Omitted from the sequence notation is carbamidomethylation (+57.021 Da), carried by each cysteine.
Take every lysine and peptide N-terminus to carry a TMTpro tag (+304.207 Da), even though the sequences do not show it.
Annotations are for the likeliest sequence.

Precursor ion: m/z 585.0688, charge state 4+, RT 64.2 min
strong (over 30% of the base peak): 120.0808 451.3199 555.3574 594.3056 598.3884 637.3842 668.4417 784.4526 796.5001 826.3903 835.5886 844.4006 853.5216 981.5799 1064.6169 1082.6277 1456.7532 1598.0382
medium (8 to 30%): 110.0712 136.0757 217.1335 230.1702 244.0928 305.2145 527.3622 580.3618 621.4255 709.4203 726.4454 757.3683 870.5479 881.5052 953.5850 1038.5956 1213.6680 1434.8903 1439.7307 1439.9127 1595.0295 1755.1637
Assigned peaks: {"b(7)-H2O": 1064.6169, "y(3)": 637.3842, "y(1)": 451.3199, "b(2)": 555.3574, "b(6)": 981.5799, "b(7)": 1082.6277, "b(4)": 796.5001, "b(3)": 668.4417, "b(10)": 1456.7532, "b(5)": 853.5216, "imm. F": 120.0808, "y(4)": 784.4526, "a(6)": 953.5850, "y(2)": 580.3618, "imm. H": 110.0712, "tag ion": 305.2145, "y(5)": 881.5052, "b(10)-NH3": 1439.7307, "a(2)": 527.3622, "b(8)": 1213.6680, "internal-QD": 244.0928}
Proposed sequence: LHLQGQTMQDPFGEK (almost certain)
Mods: only the fixed ones
Molecular formula: C91[13C]14H167N23[15N]4O30S
Calculated monoisotopic mass: 2336.2444 Da
Backbone bonds with an ion: 12 of 14
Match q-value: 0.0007
Protein: Ubiquitin-conjugating enzyme E2 Z (Ube2z, Q3B7D1)
Protein positions: 292-306
Order not fixed by the main ion series: L1-H2, Q9-D10

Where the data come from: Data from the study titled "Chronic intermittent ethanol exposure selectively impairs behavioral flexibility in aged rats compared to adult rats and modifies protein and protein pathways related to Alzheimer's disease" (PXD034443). The sample derives from Rattus norvegicus. Sample details: material: hippocampus; time: aged (70 weeks old at start); tmt mix: ethanol gavage and water gavage rats; fraction: 6. The digesting enzyme was trypsin. Acquisition instrument: Q Exactive HF.